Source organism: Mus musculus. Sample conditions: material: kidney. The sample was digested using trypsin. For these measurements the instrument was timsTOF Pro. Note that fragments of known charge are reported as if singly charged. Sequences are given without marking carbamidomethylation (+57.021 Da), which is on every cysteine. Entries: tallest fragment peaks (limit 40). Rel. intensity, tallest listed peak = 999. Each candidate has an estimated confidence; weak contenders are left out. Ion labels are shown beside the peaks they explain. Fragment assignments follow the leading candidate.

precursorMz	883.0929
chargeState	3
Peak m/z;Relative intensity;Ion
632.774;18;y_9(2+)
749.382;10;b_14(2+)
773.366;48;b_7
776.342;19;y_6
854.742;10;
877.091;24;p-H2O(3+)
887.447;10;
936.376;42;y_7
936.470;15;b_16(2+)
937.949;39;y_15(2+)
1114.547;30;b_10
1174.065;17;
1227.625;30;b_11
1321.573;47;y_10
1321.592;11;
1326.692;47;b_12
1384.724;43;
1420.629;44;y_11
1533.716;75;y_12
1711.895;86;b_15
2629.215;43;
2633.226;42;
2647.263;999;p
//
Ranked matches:
1. VKDTDDVPMILVGNK[hydroxyisobutyryl]CDLEDER (40%)
2. anything else (60%)